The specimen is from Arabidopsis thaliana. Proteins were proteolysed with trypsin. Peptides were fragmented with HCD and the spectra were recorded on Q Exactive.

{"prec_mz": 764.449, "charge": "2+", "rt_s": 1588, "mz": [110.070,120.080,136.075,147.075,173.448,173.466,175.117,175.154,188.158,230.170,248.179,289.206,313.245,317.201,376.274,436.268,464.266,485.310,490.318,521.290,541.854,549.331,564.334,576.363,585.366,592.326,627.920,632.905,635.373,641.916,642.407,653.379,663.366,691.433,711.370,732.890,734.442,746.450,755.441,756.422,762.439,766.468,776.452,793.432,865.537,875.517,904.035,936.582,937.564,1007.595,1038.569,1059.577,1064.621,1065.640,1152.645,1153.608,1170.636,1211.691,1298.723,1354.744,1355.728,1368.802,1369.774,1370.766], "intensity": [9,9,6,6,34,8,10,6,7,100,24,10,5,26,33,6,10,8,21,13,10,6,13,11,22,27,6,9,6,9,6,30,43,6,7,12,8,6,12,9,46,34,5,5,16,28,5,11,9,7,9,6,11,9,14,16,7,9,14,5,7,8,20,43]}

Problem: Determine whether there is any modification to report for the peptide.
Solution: Yes. To be listed: a TMT 6/10/11-plex tag on the N-terminus and a TMT 6/10/11-plex tag on K10.

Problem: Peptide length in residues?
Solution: Residues: 10.

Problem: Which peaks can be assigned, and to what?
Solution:
y1 376.274
y2 490.318
y3 653.379
y4 766.468
y5 865.537
y6 936.582
y7 1007.595
y8 1064.621
y9 1211.691
b1 317.201
b2 464.266
b3 521.290
b4 592.326
b5 663.366
b6 762.439
b7 875.517
b8 1038.569
b9 1152.645
y3-H2O 635.373
a1 289.206
a2 436.268
a4 564.334
a6 734.442
parent-H2O^2 755.441
imm F 120.080
imm Y 136.075
intact tag 230.170

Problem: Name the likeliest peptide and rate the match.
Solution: (tmt)-SFGAAVIYNK(tmt) - 0.99